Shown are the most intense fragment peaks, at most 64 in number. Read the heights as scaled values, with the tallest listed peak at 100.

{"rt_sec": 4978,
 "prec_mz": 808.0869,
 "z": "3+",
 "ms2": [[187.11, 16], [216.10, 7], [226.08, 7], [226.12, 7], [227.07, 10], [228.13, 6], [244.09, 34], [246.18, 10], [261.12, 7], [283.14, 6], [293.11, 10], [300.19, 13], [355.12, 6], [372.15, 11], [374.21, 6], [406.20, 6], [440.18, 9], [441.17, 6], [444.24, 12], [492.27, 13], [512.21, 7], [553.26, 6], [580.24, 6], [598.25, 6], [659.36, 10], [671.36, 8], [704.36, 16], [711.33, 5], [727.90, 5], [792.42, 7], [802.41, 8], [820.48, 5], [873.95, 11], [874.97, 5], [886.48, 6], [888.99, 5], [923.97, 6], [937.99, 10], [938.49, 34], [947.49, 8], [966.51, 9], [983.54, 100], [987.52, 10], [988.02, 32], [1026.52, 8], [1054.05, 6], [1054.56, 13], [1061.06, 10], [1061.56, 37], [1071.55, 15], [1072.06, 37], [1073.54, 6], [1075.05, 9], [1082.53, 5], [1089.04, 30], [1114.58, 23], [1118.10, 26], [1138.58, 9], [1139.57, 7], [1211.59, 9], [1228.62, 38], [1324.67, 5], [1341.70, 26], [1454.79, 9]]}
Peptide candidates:
#1 DAQSNAARDFVNYLVRINEVK - 55%
Neutral mass: 2421.239 Da
Ions assigned:
mz,ion
246.18,y(2)
1054.56,y(18)²⁺
1089.04,b(19)²⁺
1138.58,b(20)²⁺
802.41,p-NH3³⁺

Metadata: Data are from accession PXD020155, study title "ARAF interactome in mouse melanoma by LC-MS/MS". organism=Mus musculus. Recorded for this sample: strain: NRAS-mutated mouse melanoma cells; material: cultured melanoma cells; medium: HAM F-12 with 10% fetal bovine serum; extract: anti-ARAF immunoprecipitation, on-bead tryptic digest. Digestion enzyme: trypsin. Instrument used: Q Exactive HF-X. Fragmentation used: HCD.